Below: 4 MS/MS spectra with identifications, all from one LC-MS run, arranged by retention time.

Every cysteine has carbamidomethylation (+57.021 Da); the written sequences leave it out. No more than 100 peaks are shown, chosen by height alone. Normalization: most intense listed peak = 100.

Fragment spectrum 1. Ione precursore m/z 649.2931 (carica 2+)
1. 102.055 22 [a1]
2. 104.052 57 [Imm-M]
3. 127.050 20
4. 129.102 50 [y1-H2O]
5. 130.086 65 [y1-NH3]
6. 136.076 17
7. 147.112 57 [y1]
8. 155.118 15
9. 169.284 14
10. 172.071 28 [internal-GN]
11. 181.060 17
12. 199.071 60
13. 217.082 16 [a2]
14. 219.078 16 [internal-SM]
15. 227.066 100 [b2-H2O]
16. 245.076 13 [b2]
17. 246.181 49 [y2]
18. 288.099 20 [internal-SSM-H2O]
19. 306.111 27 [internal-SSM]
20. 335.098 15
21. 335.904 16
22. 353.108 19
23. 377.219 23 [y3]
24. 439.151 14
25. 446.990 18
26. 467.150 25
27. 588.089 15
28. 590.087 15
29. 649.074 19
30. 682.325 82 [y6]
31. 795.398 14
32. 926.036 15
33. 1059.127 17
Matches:
1) EDGNSISSMMVK | 99%
Theoretical neutral mass: 1296.5690 Da | From protein: Solute carrier family 15 member 2 (SLC15A2, Q16348)

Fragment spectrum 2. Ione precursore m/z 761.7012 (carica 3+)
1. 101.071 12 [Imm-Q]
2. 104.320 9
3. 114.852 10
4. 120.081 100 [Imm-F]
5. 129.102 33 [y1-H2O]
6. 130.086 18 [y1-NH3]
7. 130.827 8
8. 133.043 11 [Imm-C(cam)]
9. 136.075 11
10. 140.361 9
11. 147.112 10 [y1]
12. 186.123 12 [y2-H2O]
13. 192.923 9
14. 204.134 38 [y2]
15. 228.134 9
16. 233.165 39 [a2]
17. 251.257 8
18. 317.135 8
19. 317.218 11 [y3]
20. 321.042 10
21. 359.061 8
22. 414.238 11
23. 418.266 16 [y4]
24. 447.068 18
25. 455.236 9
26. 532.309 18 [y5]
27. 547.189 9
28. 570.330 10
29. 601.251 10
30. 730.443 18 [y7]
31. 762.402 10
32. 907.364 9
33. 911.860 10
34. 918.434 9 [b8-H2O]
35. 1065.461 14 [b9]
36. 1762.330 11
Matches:
1) FLCRQSSGENCDVVVNTLGK | 90%
Theoretical neutral mass: 2282.0784 Da | From protein: Polymeric immunoglobulin receptor (PIGR, P01833)

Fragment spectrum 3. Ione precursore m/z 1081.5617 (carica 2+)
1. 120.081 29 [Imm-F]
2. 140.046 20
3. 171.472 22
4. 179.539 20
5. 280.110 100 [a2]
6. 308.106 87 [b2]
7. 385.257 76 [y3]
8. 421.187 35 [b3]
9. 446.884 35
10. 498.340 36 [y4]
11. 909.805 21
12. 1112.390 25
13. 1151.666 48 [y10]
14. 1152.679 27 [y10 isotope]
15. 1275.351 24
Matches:
1) CFLAGNNFSPTVNLELPLR | 90%
Theoretical neutral mass: 2161.0990 Da | From protein: Mucin-4 (MUC4, Q99102)

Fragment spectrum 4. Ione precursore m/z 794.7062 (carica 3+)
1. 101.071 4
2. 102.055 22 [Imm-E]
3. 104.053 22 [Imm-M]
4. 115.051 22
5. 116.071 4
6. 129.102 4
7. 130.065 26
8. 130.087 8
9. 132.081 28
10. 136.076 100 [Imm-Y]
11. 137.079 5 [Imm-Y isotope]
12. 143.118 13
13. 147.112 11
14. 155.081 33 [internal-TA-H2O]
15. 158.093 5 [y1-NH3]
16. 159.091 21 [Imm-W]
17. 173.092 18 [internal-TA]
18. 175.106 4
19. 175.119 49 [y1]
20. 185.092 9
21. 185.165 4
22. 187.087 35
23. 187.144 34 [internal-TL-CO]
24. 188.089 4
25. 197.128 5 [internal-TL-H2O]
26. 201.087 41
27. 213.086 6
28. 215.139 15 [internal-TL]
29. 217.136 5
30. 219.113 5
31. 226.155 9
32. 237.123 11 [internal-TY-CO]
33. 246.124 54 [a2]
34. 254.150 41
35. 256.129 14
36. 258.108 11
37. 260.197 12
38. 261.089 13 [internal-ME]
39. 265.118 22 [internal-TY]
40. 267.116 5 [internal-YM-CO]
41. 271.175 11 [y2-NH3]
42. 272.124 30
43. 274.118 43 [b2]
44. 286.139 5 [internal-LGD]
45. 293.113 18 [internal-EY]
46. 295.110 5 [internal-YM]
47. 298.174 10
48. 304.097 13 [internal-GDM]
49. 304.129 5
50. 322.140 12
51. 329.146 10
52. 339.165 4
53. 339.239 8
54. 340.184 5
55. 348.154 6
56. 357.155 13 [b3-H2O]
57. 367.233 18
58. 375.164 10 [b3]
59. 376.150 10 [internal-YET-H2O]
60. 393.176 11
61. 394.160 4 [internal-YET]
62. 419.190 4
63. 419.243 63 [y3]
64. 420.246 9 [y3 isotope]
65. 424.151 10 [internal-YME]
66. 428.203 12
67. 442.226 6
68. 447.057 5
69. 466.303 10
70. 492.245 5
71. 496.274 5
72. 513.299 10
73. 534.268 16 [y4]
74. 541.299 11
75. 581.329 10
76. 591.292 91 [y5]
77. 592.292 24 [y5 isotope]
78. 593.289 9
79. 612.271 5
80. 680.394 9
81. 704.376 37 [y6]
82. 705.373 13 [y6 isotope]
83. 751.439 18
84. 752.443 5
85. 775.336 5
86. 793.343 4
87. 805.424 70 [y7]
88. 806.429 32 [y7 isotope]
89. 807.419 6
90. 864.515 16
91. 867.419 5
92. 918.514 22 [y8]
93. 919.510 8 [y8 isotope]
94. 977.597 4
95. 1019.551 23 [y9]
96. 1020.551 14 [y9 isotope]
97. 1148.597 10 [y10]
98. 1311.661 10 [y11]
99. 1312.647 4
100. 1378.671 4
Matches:
1) SWTATTYMEYETLTLGDMIR | 99%
Theoretical neutral mass: 2381.0919 Da | From protein: Dipeptidyl peptidase 1 (CTSC, P53634)

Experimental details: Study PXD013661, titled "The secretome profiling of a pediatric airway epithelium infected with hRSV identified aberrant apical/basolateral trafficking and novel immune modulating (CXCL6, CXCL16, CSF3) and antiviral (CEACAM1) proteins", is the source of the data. The sample under study is from Homo sapiens. TCA/acetone precipitation, RapiGest, reduction/alkylation, trypsin digestion, C18 stage-tip desalting; nanoLC (C18, 90 min gradient) on Q Exactive, data-dependent HCD, label-free. Enzyme used for proteolysis: trypsin. Tandem mass spectra were obtained on Q Exactive by means of HCD fragmentation.